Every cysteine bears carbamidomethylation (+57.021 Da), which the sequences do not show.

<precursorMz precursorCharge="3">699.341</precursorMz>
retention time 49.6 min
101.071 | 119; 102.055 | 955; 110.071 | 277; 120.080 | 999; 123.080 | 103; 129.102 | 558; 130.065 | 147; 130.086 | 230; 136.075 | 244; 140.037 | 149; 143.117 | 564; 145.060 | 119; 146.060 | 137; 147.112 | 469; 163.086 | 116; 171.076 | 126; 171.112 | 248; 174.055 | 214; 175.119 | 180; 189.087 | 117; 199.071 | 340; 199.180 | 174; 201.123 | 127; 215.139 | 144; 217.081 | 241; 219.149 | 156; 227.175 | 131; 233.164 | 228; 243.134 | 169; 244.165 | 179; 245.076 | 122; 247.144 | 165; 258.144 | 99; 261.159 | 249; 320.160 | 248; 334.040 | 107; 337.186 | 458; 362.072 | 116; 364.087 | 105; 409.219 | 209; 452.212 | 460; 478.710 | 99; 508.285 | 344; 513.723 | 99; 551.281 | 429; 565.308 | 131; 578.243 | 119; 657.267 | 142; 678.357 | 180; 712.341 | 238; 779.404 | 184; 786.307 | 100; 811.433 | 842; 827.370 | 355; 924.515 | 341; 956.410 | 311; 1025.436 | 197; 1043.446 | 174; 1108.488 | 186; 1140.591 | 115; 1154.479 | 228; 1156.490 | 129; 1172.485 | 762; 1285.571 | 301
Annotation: 147.112 = y1 | 337.186 = y2 | 452.212 = y3 | 551.281 = y4 | 811.433 = y6 | 924.515 = y7 | 1140.591 = y9 | 171.112 = b2 | 409.219 = b4 | 508.285 = b5 | 565.308 = b6 | 712.341 = b7 | 827.370 = b8 | 956.410 = b9 | 478.710 = b9²⁺ | 1043.446 = b10 | 1172.485 = b11 | 1285.571 = b12 | 129.102 = y1-H2O | 130.086 = y1-NH3 | 320.160 = y2-NH3 | 1025.436 = b10-H2O | 1108.488 = b11-CH4SO | 1154.479 = b11-H2O | 143.117 = a2 | 244.165 = a3 | 189.087 = int. ES-CO | 199.071 = int. ES-H2O | 199.180 = int. II-CO | 201.123 = int. VT | 215.139 = int. EI-CO | 217.081 = int. ES | 219.149 = int. FV-CO | 227.175 = int. II | 233.164 = int. IF-CO | 243.134 = int. EI | 245.076 = int. DE | 247.144 = int. FV | 261.159 = int. IF | 102.055 = imm. E | 110.071 = imm. H | 120.080 = imm. F
Likeliest peptide: AVTHVGM[+15.9949]DESEIIFVDW[+3.9949]K
Probability correct: 90%
Could also be: none
Molecular formula: C93H142N22O31S | Intensity explained: 81% | Backbone bonds with an ion: 14 of 17 | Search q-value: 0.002 | Order not fixed by the main ion series: A1-V2, T3-H4, I13-F14

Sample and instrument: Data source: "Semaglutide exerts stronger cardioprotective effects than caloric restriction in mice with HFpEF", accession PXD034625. The sample under study is from Mus musculus. Sample conditions: material: blood plasma. The digestion used trypsin. Fragmentation = HCD.